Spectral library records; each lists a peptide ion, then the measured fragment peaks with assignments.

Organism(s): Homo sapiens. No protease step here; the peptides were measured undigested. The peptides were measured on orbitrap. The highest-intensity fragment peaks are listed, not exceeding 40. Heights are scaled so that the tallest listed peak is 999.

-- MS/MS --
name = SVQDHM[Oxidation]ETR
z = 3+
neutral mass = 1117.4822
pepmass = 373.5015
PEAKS
84.045:112 imm(E-18)
84.081:82
87.056:90
91.058:247
101.072:86 imm(Q)
110.072:270 imm(H)
114.092:75
129.102:146
133.043:107
141.103:140
145.097:79
159.113:999 a2
169.097:97 b2-18
171.076:75
175.119:243 y1
187.108:112 b2
276.167:176 y2
285.010:137
287.007:202
309.157:84
313.157:110 y5-64(2+)
345.158:97 y5(2+)
355.071:435
357.068:388
392.191:101
402.667:77 y6(2+)
403.204:81
425.695:228
458.187:182 y7-17(2+)
459.265:81
474.241:96
488.245:135 y4-64
545.278:139
615.284:124
616.298:177
686.322:132
745.403:696
784.370:366
851.365:688
914.362:492
Match probability: 99%

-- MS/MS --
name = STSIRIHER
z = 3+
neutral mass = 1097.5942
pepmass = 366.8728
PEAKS
84.045:18 imm(E-18)
84.081:13
86.097:39 imm(L/I)
88.040:12
98.061:40
110.072:26 imm(H)
112.088:20 imm(R-17)
115.087:13
116.071:157
120.081:19
129.102:23
143.082:98
161.092:98 a2
171.076:16 b2-18
173.129:39 internal SI-28
175.119:122 y1
189.088:52 b2
201.123:14 internal SI
304.157:16 y2
355.706:18 y5(2+)
441.220:31 y3
446.759:32 y7-18(2+)
447.252:50 y7-17(2+)
511.281:60
554.306:35 y4
607.365:13
693.383:47 y5-17
708.412:20
736.415:34
753.438:12
823.492:129 y6
837.459:14
850.488:22
910.522:999 y7
967.547:26
975.550:112
993.558:63 y8-18
1011.571:314 y8
1021.544:41
1062.581:31
Match probability: 99%

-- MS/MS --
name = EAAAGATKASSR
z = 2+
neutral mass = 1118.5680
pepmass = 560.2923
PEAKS
102.056:15 a1
110.072:29
129.103:22
173.093:47 a2
175.120:26 y1
183.077:26 b2-18
185.092:15
201.087:70 b2
226.119:28
254.113:44 b3-18
267.206:10
272.125:63 b3
325.149:13 b4-18
349.182:20 y3
370.269:42
382.172:25 b5-18
420.221:48 y4
499.227:11
542.283:29
548.318:37 y5
649.364:97 y6
720.403:71 y7
726.427:11
777.423:347 y8
848.460:282 y9
919.494:246 y10
990.539:89 y11
1101.566:371
1119.578:999 prec
Match probability: 99%

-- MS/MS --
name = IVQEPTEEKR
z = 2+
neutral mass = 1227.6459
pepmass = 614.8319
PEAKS
86.096:51 imm(L/I)
101.071:22 imm(Q)
129.102:43
130.086:15
147.113:25
171.077:14
175.120:30 y1
185.165:65 a2
188.103:32
198.088:26
213.160:26 b2
216.099:70
246.181:14
258.110:16
297.156:28
303.213:17 y2
315.166:14
341.218:21 b3
499.746:21 y8-18(2+)
550.336:19
551.325:22
566.791:24
587.363:20
605.857:27
700.447:42
759.401:200 y6
769.466:19
828.540:37
888.441:73 y7
915.577:234
997.624:14
999.487:99
1014.645:159
1016.501:104 y8
1055.618:49
1083.625:33
1115.691:31
1194.683:38
1211.708:180
1229.737:999
Match probability: 99%